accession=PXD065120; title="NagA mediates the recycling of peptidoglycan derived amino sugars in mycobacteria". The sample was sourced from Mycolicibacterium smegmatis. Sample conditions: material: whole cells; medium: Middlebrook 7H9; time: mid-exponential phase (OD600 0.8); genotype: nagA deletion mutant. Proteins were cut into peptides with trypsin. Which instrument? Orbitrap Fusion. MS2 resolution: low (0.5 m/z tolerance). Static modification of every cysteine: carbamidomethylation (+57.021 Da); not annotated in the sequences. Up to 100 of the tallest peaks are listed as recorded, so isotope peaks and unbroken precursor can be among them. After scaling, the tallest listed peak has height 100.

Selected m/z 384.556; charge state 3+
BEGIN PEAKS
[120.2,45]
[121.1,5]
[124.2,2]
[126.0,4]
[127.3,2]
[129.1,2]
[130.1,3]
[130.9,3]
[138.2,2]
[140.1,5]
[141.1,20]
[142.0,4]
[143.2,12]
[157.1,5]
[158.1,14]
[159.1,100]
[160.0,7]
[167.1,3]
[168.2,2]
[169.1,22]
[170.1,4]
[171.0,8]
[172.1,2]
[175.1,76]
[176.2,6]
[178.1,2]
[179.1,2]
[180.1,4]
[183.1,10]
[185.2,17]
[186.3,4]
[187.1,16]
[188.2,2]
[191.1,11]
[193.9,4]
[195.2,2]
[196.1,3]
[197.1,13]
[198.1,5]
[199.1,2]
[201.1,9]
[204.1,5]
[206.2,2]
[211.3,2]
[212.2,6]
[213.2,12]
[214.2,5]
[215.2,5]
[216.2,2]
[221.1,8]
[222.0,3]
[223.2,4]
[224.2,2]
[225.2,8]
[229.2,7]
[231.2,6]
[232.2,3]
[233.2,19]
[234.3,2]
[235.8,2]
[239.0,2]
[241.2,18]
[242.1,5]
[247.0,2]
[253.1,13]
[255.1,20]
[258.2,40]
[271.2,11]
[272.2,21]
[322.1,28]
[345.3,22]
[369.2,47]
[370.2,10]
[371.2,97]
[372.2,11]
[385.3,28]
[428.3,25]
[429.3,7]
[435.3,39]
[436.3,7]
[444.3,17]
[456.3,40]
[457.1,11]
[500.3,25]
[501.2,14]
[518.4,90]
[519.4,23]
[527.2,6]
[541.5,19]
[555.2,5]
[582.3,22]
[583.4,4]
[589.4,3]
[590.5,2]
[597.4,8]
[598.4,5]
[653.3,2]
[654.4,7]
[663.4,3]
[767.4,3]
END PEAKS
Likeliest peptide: LRGEVPDLPR
Estimated confidence: 0.95
Alternatives: none found
Modifications: none
Intensity explained: 19%
Measured neutral mass: 1150.646 Da
Fragment annotation: 157.1 = y1-H2O; 158.1 = y1-NH3; 175.1 = y1; 253.1 = b2-NH3; 255.1 = y2-NH3; 272.2 = y2; 428.3 = a4; 456.3 = b4; 457.1 = b4 isotope; 500.3 = y4; 597.4 = y5; 767.4 = b7